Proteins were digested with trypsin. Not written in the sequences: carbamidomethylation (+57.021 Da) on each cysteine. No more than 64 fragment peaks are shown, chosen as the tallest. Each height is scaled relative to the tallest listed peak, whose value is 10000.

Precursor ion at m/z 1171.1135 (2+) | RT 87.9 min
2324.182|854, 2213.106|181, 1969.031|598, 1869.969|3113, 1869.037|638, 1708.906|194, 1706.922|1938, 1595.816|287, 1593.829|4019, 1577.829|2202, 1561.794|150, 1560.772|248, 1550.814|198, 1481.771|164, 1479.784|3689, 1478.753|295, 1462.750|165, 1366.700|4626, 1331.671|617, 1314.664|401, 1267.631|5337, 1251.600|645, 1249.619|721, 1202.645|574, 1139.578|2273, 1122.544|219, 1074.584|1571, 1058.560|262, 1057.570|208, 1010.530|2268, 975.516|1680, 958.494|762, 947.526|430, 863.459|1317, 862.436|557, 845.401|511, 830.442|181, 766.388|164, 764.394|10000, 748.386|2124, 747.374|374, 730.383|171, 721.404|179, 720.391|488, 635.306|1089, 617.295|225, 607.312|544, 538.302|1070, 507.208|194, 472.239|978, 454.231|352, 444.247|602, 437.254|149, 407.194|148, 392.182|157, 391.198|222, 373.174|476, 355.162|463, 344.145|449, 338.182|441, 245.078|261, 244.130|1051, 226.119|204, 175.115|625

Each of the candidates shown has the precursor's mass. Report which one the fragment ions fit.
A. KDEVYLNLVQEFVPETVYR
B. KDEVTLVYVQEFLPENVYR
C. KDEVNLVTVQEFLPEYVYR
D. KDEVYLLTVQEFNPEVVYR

Answer: A

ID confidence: 99%
Fragment ions:
b2-H2O	226.119
b2	244.130
internal DE	245.078
y2	338.182
internal DEV	344.145
b3-H2O	355.162
b3	373.174
internal YLN	391.198
internal EVY	392.182
y3	437.254
a4	444.247
b4-H2O	454.231
b4	472.239
internal DEVY	507.208
y4	538.302
a5	607.312
b5-H2O	617.295
b5	635.306
a6	720.391
b6-H2O	730.383
y6-NH3	747.374
b6	748.386
y6	764.394
b7-NH3	845.401
b7	862.436
y7	863.459
a8	947.526
b8-NH3	958.494
b8	975.516
y8	1010.530
b9-NH3	1057.570
b9	1074.584
y9-NH3	1122.544
y9	1139.578
b10	1202.645
y10-H2O	1249.619
y10	1267.631
b11-NH3	1314.664
b11	1331.671
y11	1366.700
y12-NH3	1462.750
b12	1478.753
y12	1479.784
b13-NH3	1560.772
b13	1577.829
y13	1593.829
y14	1706.922
y15	1869.969
y16	1969.031
y18	2213.106